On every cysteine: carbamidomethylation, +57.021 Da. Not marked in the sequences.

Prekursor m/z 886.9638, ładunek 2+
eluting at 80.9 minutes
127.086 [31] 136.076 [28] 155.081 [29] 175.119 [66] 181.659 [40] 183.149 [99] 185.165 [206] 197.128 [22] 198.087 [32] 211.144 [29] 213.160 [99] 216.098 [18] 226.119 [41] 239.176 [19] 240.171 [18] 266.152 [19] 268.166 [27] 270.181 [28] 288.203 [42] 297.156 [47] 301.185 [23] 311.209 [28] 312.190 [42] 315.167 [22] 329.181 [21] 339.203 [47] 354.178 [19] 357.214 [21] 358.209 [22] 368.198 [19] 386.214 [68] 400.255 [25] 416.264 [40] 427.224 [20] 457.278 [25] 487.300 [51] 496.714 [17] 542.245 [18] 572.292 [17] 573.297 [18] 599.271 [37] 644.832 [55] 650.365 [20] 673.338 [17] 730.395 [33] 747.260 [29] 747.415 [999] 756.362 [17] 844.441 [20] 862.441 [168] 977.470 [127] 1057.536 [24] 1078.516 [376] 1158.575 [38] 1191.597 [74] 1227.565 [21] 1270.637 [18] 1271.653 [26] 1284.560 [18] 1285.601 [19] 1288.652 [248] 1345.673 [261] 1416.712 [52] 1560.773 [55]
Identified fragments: 747.42 y6+ | 1078.52 y9+ | 1345.67 y12+ | 1288.65 y11+ | 185.17 a2+ | 862.44 y7+ | 977.47 y8+ | 183.15 int PI-CO | 213.16 b2+ | 1191.60 y10+ | 175.12 y1+ | 1560.77 y15+ | 644.83 y11++ | 1416.71 y13+ | 487.30 y4+ | 339.20 b4-H2O+ | 312.19 int PIT | 288.20 y2+ | 226.12 int AGP | 416.26 y3+ | 730.40 y6-NH3+ | 198.09 int GSA-H2O | 127.09 int GP-CO | 155.08 int GP | 211.14 int PI | 136.08 imm Y | 270.18 b3+ | 268.17 int GPI | 315.17 int VGSA | 357.21 b4+ | 650.37 y5+ | 216.10 int GSA | 542.25 int PITDD | 1270.64 y11-H2O+ | 673.34 y12++
Possible sequences:
  IVGSAGPITDDPYAQLR - high, 99%
PTMs: none; Formula: C78H125N21O26; Theoretical neutral mass: 1771.9105 Da; Error: +1.5 ppm; Organism: Mycobacterium tuberculosis; Observed mass: 1771.913 Da; Order taken from the database: I1-V2

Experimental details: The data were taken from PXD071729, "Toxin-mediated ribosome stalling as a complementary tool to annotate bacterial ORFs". The material is from Mycobacterium tuberculosis H37Rv. Peptides were produced with trypsin as the protease. Recorded on Orbitrap Eclipse.